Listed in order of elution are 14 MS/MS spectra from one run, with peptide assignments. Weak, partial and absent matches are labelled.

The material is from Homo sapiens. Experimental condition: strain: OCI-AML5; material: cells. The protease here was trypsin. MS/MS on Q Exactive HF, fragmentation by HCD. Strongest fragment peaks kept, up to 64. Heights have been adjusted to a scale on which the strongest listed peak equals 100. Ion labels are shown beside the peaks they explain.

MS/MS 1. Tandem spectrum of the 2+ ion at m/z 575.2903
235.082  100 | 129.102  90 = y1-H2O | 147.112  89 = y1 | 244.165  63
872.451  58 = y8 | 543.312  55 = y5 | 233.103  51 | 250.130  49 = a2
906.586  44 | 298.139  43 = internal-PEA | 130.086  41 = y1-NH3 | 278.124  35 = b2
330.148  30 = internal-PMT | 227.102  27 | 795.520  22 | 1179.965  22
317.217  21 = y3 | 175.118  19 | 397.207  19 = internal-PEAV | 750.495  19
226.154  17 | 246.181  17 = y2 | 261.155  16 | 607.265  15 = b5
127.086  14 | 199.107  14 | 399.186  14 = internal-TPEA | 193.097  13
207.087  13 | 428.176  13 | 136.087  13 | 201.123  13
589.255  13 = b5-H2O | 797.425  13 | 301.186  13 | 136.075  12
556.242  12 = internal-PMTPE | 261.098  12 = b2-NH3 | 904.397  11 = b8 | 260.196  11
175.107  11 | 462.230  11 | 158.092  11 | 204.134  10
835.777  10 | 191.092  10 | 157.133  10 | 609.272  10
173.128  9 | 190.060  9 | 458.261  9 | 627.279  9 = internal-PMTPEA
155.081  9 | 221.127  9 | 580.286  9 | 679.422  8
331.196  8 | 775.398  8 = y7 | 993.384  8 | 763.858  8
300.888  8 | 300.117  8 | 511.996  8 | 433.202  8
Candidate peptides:
- [Delta:H(2)C(2)]-NHPMTPEAVK - 85%
- something else - 15%
PTMs: an acetaldehyde adduct on the N-terminus
Calculated monoisotopic mass: 1148.5648 Da
Protein's organism: Homo sapiens

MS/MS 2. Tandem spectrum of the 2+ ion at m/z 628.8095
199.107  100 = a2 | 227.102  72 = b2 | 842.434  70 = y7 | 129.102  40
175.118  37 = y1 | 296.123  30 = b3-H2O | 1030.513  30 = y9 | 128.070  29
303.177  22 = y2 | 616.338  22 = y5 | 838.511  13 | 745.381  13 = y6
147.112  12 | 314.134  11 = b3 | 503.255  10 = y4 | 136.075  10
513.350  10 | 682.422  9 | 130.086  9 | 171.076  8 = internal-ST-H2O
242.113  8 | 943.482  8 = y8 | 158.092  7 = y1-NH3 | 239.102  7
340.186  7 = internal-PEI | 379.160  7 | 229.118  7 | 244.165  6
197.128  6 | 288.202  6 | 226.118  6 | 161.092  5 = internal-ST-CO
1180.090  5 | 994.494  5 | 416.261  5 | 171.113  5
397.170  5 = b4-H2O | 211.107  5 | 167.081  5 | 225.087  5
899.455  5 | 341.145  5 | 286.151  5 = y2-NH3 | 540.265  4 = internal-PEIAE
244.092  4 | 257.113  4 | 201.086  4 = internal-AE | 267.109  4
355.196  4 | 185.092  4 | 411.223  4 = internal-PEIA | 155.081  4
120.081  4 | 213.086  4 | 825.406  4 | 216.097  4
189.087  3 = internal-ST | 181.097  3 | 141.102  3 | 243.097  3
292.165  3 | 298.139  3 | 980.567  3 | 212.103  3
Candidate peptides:
- [Delta:H(2)C(2)]-AESTPEIAEQR - 80%
- something else - 20%

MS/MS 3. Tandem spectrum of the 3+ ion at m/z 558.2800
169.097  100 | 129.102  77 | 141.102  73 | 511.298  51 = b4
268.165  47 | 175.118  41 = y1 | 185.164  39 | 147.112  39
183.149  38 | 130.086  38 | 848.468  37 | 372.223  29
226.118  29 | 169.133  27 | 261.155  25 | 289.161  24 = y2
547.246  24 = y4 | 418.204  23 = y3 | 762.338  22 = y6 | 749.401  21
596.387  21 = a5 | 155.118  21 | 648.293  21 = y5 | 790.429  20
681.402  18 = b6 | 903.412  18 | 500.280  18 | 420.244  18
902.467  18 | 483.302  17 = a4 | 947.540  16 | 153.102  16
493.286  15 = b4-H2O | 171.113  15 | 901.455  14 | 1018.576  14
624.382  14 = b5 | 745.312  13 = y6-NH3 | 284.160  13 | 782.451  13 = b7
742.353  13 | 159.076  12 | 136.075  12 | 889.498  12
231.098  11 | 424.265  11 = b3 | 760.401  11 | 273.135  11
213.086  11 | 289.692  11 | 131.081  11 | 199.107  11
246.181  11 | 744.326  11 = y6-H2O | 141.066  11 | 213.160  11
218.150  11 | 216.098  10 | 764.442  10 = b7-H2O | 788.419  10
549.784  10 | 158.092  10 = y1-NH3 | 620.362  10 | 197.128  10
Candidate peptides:
- [Delta:H(2)C(2)]-RLQSIGTENTEENR - 85%
- something else - 15%
PTMs: an acetaldehyde adduct on the N-terminus
Calculated monoisotopic mass: 1671.8176 Da
Protein's organism: Homo sapiens

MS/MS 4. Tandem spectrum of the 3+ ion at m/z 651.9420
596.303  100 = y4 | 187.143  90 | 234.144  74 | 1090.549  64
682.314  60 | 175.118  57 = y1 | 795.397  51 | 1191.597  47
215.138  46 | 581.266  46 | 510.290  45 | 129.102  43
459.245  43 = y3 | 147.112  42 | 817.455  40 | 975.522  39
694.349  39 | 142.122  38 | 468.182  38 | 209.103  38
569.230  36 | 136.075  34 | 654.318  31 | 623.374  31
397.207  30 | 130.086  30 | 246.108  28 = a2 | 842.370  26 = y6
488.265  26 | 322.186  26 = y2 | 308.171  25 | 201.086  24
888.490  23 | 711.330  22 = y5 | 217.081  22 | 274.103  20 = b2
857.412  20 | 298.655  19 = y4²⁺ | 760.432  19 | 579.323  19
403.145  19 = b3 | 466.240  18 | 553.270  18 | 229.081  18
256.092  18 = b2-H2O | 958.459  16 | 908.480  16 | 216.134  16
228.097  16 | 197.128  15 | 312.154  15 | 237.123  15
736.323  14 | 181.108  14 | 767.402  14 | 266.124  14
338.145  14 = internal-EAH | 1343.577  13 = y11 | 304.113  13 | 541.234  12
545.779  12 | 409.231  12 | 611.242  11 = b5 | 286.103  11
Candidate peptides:
- [Carbamidomethyl]-SEEAHAEDSVMDHHFR - 75%
- something else - 25%

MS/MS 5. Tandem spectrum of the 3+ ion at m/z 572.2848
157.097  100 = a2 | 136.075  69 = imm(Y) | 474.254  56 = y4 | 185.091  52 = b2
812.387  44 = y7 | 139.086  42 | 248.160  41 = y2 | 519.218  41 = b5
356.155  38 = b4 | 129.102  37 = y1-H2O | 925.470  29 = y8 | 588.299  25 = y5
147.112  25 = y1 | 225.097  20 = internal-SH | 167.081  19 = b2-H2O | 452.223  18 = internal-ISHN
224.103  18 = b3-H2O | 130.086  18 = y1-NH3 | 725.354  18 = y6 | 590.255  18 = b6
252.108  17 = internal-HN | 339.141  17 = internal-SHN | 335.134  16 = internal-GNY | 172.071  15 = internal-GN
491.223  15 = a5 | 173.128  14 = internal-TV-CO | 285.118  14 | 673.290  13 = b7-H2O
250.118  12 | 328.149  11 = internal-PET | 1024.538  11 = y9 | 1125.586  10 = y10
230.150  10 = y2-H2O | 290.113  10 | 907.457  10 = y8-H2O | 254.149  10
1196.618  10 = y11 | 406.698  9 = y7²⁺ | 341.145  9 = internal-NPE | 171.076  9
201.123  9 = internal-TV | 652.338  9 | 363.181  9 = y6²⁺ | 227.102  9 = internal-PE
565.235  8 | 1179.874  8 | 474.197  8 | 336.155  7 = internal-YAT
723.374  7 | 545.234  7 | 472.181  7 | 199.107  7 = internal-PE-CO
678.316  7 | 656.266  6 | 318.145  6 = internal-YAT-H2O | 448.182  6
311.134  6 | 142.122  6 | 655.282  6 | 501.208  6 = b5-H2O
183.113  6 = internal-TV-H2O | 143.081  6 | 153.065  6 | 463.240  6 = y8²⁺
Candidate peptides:
- [Delta:H(2)C(2)]-ASGNYATVISHNPETK - 90%
PTMs: an acetaldehyde adduct on the N-terminus
Calculated monoisotopic mass: 1713.8322 Da
Protein's organism: Homo sapiens

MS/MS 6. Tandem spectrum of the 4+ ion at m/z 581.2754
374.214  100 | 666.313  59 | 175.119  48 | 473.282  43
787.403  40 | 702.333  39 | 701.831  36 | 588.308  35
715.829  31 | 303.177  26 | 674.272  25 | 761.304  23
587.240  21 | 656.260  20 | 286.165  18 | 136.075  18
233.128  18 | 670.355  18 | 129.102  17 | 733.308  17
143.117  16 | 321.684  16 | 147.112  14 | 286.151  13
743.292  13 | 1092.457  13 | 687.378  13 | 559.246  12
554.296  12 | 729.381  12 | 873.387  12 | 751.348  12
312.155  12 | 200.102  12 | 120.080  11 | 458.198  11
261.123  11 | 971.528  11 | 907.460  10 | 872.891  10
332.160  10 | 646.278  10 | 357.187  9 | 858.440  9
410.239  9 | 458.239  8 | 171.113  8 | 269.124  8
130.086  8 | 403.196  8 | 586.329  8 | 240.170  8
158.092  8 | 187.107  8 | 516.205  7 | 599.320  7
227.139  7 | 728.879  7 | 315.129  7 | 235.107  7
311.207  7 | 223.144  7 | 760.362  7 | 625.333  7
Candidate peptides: none found

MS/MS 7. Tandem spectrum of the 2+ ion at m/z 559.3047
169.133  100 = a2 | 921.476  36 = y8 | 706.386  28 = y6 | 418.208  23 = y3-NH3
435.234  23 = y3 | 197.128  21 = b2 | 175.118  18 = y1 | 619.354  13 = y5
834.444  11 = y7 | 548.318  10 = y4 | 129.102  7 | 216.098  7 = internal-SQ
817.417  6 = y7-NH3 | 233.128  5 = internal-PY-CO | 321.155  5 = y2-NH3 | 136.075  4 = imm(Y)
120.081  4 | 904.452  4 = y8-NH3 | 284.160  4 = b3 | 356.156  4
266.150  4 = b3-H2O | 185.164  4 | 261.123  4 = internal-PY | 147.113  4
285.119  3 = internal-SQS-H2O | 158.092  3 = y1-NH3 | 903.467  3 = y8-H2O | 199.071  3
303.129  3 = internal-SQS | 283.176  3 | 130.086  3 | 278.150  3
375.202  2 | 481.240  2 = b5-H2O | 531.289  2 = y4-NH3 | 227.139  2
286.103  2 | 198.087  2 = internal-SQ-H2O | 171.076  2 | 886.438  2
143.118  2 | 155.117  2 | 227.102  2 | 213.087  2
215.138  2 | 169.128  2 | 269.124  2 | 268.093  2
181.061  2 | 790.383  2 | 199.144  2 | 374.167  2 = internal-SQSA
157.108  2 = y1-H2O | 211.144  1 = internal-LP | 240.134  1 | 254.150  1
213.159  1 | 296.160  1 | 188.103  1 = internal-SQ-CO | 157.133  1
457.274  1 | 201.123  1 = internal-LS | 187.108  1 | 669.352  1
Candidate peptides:
- [Delta:H(2)C(2)]-GLSQSALPYR - 75%
- something else - 25%

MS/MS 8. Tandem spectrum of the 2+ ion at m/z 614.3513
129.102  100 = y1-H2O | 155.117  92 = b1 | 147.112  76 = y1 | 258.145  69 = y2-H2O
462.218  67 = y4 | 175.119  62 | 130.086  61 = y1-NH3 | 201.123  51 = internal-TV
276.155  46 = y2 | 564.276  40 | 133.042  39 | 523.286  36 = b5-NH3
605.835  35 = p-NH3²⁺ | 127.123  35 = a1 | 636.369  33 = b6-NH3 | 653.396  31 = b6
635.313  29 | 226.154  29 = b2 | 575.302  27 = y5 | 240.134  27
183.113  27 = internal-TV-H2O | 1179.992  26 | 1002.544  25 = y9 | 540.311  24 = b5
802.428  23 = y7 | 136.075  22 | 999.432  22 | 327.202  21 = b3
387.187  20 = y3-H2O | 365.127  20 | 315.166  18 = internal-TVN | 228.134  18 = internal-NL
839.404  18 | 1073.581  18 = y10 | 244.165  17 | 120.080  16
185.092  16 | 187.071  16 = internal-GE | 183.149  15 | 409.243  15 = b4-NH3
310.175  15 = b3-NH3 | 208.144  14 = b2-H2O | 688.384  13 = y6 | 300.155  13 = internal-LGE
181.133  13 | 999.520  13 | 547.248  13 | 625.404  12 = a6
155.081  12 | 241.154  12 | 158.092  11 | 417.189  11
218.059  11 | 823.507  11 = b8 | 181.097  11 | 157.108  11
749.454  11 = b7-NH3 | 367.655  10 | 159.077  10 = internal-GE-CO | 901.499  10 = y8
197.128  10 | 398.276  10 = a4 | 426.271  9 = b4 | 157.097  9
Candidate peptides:
- [Delta:H(2)C(2)]-KATVNLLGEEK - 90%
PTMs: an acetaldehyde adduct on the N-terminus
Calculated monoisotopic mass: 1226.6871 Da
Protein's organism: Homo sapiens

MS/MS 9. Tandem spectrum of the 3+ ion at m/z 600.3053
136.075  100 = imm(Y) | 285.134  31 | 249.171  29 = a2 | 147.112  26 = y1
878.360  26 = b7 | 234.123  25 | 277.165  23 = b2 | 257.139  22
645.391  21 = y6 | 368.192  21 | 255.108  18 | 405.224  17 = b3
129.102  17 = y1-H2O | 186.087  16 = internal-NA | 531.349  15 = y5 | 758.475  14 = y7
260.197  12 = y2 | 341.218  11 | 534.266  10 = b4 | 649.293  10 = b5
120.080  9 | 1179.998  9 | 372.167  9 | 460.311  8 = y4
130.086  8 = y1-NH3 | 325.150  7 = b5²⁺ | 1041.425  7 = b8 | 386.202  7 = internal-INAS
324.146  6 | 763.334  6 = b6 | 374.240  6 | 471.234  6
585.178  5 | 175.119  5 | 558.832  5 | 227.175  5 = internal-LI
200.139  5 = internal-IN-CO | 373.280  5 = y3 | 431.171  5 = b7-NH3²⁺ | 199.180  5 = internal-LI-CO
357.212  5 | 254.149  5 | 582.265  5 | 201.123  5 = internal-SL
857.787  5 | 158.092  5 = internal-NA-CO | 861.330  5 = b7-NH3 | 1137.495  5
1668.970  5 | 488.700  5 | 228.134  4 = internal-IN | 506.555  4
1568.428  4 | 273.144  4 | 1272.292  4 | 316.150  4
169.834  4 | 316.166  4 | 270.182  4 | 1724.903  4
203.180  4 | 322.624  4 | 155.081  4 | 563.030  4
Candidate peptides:
- [Delta:H(2)C(2)]-LHQEDNDYINASLIK - 85%
- something else - 15%
PTMs: an acetaldehyde adduct on the N-terminus
Calculated monoisotopic mass: 1797.8897 Da
Protein's organism: Homo sapiens

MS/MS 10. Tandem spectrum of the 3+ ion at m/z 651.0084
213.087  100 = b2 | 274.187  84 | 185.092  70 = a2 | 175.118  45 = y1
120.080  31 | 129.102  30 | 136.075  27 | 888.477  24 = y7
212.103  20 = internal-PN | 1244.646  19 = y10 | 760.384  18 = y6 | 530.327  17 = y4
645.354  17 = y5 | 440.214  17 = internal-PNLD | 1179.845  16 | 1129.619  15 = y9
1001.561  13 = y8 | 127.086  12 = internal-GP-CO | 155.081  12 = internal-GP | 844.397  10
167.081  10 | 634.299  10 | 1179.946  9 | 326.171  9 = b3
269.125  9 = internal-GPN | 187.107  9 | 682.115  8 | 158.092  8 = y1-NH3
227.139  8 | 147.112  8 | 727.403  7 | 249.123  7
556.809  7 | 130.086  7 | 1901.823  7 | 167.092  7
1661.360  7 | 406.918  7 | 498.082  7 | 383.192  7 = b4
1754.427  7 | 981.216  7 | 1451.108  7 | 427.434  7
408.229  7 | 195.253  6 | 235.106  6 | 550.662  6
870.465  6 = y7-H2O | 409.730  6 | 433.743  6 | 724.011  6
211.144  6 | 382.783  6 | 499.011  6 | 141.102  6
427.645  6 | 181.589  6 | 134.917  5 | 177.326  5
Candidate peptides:
- [Delta:H(2)C(2)]-ADIGPNLDQLKDDEILR - 90%
PTMs: an acetaldehyde adduct on the N-terminus
Calculated monoisotopic mass: 1950.0058 Da
Protein's organism: Homo sapiens

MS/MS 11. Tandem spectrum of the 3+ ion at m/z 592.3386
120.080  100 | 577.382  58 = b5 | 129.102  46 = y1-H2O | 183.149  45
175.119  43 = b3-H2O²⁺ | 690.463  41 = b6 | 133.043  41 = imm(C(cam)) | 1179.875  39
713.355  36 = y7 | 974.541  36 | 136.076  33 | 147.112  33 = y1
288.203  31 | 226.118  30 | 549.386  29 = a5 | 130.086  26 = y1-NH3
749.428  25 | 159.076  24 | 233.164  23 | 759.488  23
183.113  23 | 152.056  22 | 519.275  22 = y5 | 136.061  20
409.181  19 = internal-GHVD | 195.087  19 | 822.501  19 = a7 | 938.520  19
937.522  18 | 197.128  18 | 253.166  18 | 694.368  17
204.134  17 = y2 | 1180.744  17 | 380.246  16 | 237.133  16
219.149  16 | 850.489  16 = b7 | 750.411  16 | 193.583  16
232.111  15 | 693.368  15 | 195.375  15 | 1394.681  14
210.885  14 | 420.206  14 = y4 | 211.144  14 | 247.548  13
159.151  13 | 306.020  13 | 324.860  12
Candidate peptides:
- [Delta:H(2)C(2)]-LRAPIIC[Carbamidomethyl]VLGHVDTGK - 50%
- something else - 50%

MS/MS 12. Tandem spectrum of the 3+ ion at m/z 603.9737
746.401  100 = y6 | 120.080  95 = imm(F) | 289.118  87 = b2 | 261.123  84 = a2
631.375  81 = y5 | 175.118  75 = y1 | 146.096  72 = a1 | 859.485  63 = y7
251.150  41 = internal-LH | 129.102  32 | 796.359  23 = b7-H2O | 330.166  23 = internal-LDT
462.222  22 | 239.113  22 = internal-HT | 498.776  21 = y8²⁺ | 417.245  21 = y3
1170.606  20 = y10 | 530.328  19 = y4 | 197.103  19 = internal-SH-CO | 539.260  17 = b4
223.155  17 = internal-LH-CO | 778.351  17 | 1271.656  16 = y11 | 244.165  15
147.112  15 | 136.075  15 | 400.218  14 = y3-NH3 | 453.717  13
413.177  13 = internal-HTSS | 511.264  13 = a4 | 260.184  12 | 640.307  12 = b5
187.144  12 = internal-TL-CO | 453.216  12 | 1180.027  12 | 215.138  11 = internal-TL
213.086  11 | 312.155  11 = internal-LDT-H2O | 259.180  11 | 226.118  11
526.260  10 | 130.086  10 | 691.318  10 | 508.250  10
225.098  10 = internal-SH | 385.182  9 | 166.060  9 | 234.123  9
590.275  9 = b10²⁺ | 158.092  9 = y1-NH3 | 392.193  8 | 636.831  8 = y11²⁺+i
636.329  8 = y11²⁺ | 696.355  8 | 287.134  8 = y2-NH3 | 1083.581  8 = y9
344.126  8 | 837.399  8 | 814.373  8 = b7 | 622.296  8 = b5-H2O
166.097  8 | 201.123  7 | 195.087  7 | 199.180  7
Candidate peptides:
- [Delta:H(2)C(2)]-FDLHTSSHLDTLLER - 90%
PTMs: an acetaldehyde adduct on the N-terminus
Calculated monoisotopic mass: 1808.9057 Da
Protein's organism: Homo sapiens

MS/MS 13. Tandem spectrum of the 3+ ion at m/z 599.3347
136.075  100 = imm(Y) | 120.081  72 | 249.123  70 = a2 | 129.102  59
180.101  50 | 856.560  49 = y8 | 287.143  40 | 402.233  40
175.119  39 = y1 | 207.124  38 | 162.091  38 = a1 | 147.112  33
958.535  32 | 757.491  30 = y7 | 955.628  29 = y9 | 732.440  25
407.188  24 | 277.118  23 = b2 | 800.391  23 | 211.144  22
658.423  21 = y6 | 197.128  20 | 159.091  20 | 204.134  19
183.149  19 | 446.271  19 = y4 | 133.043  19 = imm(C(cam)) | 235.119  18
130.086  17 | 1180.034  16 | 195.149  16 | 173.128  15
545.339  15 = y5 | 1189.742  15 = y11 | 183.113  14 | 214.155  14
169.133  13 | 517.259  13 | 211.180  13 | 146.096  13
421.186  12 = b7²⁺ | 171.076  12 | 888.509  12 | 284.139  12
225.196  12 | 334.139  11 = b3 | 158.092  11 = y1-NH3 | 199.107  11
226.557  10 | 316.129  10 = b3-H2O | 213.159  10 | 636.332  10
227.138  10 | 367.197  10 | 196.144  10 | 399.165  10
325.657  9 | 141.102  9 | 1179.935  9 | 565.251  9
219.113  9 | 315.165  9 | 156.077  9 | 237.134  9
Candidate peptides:
- [Delta:H(2)C(2)]-YSGLC[Carbamidomethyl]PHVVVLVATVR - 85%
- something else - 15%
PTMs: an acetaldehyde adduct on the N-terminus and carbamidomethylation on C5
Calculated monoisotopic mass: 1794.9815 Da
Protein's organism: Homo sapiens

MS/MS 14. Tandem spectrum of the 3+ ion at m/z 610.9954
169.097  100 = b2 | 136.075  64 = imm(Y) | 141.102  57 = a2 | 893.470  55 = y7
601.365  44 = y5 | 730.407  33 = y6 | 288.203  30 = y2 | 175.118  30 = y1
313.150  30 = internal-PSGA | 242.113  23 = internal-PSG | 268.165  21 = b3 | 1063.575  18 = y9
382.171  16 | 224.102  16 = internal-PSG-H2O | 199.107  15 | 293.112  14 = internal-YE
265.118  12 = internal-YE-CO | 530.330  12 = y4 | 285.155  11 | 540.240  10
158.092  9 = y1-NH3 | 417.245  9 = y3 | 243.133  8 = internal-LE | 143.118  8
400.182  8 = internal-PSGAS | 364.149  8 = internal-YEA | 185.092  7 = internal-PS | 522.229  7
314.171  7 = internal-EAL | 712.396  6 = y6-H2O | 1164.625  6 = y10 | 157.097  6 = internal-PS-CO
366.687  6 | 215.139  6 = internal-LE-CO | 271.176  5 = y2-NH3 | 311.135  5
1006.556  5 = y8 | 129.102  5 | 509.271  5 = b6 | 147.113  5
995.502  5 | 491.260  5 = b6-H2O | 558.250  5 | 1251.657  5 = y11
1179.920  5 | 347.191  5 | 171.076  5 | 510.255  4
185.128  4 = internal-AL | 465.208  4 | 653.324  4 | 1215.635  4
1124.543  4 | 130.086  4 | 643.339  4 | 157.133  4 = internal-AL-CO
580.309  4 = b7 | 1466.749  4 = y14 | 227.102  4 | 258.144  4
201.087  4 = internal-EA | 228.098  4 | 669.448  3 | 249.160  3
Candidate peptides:
- [Delta:H(2)C(2)]-AAVPSGASTGIYEALELR - 85%
- something else - 15%
PTMs: an acetaldehyde adduct on the N-terminus
Calculated monoisotopic mass: 1829.9523 Da